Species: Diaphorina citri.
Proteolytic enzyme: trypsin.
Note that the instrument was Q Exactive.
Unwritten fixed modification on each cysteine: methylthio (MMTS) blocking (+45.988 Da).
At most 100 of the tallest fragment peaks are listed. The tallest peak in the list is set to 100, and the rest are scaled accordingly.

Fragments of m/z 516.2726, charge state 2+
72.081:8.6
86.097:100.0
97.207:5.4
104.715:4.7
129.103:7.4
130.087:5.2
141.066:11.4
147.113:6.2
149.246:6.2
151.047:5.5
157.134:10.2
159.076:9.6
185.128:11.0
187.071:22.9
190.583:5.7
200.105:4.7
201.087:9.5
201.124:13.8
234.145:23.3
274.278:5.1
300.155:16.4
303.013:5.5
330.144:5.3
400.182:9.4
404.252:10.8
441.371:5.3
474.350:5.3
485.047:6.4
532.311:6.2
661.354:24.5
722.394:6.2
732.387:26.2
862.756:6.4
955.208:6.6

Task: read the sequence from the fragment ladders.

In neutral form, the 2+ precursor at m/z 516.2726 has a mass of 1030.531 Da.

Series: y; read from: C-terminus; start: water plus a proton (19.018):
y1 147.113: +128.095 = K
y2 234.145: +87.032 = S
y4 404.252: +170.107 = a gap, perhaps A + V, or G + L/I
y5 532.311: +128.059 = Q
y6 661.354: +129.043 = E
y7 732.387: +71.033 = A
Intact peptide (MH+) less the final y ion: 299.15 = a gap, perhaps L/I + W

b-ion ladder, read starting at the N-terminus, from a single proton (1.007):
b? 187.071: +186.064 = a gap, perhaps W, or A + D, or E + G
b? 300.155: +113.084 = L/I

Partial sequence: <186.064>LAEQ<170.107>SK. Leu and Ile weigh the same, so both are written L.

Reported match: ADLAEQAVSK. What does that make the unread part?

AD weighs 186.064, for the gap of 186.064.
AV weighs 170.106, for the gap of 170.107.
Its calculated mass is 1030.529 Da, and the precursor gives 1030.531.

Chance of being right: 99%
Fragment annotation:
m/z 147.113: y1 +K
m/z 234.145: y2 +S
m/z 404.252: y4 +AV
m/z 532.311: y5 +Q
m/z 661.354: y6 +E
m/z 732.387: y7 +A
m/z 187.071: b2 +AD
m/z 300.155: b3 +L
m/z 129.103: y1-H2O
m/z 130.087: y1-NH3
m/z 159.076: a2
m/z 157.134: internal LA-CO
m/z 185.128: internal LA
m/z 200.105: internal QA
m/z 201.087: internal AE
m/z 400.182: internal AEQA
m/z 72.081: Imm-V
m/z 86.097: Imm-L/I